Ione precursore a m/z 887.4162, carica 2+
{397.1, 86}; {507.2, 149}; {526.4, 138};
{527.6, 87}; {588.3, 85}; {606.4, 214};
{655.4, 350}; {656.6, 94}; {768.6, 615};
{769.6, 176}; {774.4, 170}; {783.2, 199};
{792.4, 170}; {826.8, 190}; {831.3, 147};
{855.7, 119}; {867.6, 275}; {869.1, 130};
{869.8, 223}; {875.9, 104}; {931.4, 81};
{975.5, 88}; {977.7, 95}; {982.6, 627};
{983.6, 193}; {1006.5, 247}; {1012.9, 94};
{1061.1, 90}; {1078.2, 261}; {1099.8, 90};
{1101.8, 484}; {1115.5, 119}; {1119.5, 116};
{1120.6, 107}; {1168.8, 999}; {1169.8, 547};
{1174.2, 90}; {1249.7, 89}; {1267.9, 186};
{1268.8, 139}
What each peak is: y4 526.4; y5 655.4; y6 768.6; y7 867.6; y8 982.6; y9 1168.8; y10 1267.9; b4 507.2; b5 606.4; b6 792.4; b8 1006.5; b9 1119.5; b5-18 588.3; b6-18 774.4; y5 iso1 656.6; y6 iso1 769.6; y8 iso1 983.6; y9 iso1 1169.8; y10 iso1 1268.8
Sequences that fit:
1. M[Oxidation]DDEVWDVLEEVIR[Label:13C(6)15N(4)] 0.99
Mods: oxidation on M1 and a heavy SILAC label on R14; Chemical formula: C70[13C]6H118N14[15N]4O28S; Error: +0.7 ppm; Intensity explained: 65%; Bonds covered: 7 of 13; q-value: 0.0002; Precursor neutral mass: 1772.818 Da; Stretches of unproven order: M1-E4, E11-R14

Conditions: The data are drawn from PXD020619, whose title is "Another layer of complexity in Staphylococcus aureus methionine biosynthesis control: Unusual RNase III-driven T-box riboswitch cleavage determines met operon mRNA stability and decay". The sample under study is from Staphylococcus aureus subsp. aureus str. Newman. Experimental condition: strain: Newman; material: cells; medium: chemically defined medium without methionine; treatment: methionine addition after methionine deprivation; dose: 10 mM methionine. Digestion protease: trypsin. Low-resolution MS/MS; allow 0.5 m/z on fragment masses.